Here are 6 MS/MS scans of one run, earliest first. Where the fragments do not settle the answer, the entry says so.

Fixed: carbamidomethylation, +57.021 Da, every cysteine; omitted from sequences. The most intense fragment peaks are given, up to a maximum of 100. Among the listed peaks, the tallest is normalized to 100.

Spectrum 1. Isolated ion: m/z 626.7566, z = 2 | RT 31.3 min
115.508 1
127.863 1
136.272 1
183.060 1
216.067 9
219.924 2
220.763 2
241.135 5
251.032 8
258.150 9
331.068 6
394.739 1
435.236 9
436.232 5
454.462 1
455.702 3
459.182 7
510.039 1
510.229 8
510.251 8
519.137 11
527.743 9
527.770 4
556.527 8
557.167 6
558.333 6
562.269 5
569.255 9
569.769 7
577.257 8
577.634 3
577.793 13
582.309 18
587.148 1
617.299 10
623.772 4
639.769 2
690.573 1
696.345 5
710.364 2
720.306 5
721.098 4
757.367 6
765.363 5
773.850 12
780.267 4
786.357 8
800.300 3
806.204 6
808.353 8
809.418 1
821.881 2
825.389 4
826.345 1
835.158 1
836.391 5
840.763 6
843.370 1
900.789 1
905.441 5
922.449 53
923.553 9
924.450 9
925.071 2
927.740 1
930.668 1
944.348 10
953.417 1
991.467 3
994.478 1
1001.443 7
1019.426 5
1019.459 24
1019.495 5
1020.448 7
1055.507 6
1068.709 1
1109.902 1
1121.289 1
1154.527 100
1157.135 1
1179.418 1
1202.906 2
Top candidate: YS(+79.97)PENFPYR
Match probability: 90%
Runners-up: Y(+79.97)SPENFPYR, probability 5%
The doubt is over which residue is modified.
Assignments for the first candidate: 435.236 = y3, 582.309 = y4, 696.345 = y5, 825.389 = y6, 922.449 = y7, 331.068 = b2, 557.167 = b4, 808.353 = y6-NH3, 991.467 = y8-H3PO4, 459.182 = b4-H3PO4, 720.306 = b6-H3PO4

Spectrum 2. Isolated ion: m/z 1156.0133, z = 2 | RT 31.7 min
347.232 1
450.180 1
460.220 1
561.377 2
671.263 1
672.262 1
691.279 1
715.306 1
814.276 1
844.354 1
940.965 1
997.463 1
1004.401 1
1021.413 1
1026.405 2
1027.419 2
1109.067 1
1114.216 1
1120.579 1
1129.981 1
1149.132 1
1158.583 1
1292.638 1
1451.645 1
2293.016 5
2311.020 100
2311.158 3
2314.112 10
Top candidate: TSEDQQTACGTIYS(+79.97)QTLSIK
Match probability: 15%
Runners-up: TSEDQQTACGTIY(+79.97)SQTLSIK, probability 15%; TSEDQQTACGT(+79.97)IYSQTLSIK, probability 10%; TSEDQQTACGTIYSQT(+79.97)LSIK, probability 5%; something else, probability 55%
The doubt is over which residue is modified.
Assignments for the first candidate: 347.232 = y3, 997.463 = y17++, 671.263 = b6-H2O, 2311.020 = p

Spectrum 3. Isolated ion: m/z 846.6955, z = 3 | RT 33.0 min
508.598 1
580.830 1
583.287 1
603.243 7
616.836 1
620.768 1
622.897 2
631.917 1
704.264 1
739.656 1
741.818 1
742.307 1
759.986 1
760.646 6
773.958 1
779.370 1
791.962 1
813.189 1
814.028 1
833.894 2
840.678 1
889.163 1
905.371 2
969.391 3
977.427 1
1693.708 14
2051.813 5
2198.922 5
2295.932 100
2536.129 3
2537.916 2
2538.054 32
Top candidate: EIPFNEDPNPNTHS(+79.97)SGPST(+79.97)PLK
Match probability: 20%
Runners-up: EIPFNEDPNPNTHSS(+79.97)GPST(+79.97)PLK, probability 20%; EIPFNEDPNPNT(+79.97)HSSGPST(+79.97)PLK, probability 15%; EIPFNEDPNPNTHS(+79.97)SGPS(+79.97)TPLK, probability 10%; something else, probability 35%
The doubt is over which residue is modified.
Assignments for the first candidate: 779.370 = y7, 741.818 = y13++, 1693.708 = y15, 969.391 = y17++, 2051.813 = y18, 2198.922 = y19, 2295.932 = y20, 977.427 = y18-H3PO4++, 583.287 = b5-H2O, 814.028 = p-H3PO4+++, 840.678 = p-H2O+++, 2538.054 = p, 603.243 = PFNED internal

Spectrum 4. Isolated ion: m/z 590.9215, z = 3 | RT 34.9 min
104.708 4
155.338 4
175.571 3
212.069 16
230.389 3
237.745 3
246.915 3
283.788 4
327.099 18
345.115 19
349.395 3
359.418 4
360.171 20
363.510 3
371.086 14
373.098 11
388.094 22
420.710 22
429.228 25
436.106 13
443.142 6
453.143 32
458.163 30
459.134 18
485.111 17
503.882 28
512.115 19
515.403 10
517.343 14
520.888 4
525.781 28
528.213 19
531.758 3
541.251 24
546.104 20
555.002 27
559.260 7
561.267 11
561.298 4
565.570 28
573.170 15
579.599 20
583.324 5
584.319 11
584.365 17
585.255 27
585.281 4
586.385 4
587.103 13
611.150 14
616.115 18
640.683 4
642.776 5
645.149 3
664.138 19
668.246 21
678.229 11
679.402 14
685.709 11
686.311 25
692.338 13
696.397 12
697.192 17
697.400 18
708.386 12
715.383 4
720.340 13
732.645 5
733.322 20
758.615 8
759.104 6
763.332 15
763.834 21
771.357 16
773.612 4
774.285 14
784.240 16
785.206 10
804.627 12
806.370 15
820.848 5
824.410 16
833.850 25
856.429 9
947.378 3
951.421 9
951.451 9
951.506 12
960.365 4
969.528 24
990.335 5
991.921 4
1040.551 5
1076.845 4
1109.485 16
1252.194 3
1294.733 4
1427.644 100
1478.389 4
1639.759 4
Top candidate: DNNGSY(+79.97)ALCLLHEGK
Match probability: 90%
Runners-up: DNNGS(+79.97)YALCLLHEGK, probability 5%
The doubt is over which residue is modified.
Assignments for the first candidate: 583.324 = y5, 696.397 = y6, 856.429 = y7, 969.528 = y8, 1040.551 = y9, 1427.644 = y12, 771.357 = y13++, 951.506 = y8-H2O, 212.069 = b2-H2O, 327.099 = b3-NH3, 784.240 = b7-H2O, 785.206 = b7-NH3, 585.255 = p-NH3+++, 388.094 = GSY(+79.97) internal

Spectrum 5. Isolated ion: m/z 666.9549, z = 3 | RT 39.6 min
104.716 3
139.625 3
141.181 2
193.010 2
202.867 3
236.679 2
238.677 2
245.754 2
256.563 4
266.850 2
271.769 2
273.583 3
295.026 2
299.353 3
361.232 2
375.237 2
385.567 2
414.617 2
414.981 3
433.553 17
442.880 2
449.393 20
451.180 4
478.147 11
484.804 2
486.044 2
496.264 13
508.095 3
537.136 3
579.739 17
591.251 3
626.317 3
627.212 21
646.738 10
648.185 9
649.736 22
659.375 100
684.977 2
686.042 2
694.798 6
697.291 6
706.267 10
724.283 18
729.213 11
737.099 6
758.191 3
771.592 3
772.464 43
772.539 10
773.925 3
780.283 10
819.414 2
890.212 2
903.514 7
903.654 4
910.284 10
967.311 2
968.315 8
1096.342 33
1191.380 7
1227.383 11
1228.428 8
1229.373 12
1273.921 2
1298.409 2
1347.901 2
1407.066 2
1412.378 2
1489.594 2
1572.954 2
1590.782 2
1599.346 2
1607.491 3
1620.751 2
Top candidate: TGYESGEY(+79.97)EMLGEGLGVK
Match probability: 85%
Runners-up: something else, probability 15%
Assignments: 659.375 = y7, 772.464 = y8, 903.514 = y9, 451.180 = b4, 724.283 = b7, 967.311 = b8, 1096.342 = b9, 1227.383 = b10, 706.267 = b7-H2O

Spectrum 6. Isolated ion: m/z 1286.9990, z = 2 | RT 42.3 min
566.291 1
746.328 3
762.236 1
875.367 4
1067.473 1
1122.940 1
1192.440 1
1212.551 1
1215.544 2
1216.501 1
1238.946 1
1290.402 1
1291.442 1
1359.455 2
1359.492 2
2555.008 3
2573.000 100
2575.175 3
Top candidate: CSDSQS(+79.97)WEDIAPEIEPCAENR
Match probability: 25%
Runners-up: CSDS(+79.97)QSWEDIAPEIEPCAENR, probability 20%; CS(+79.97)DSQSWEDIAPEIEPCAENR, probability 15%; something else, probability 40%
The doubt is over which residue is modified.
Assignments for the first candidate: 746.328 = y6, 875.367 = y7, 1359.455 = b11, 2573.000 = p

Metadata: Source organism: Homo sapiens. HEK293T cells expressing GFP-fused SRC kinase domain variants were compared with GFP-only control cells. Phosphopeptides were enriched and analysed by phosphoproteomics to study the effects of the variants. Lysate digested with EasyPep Mini kit; phosphopeptides enriched with High-Select TiO2 kit; LC-MS/MS. Sample conditions: strain: HEK293T; material: cell lysate; extract: TiO2 phosphopeptide enrichment. The proteins were cleaved with trypsin.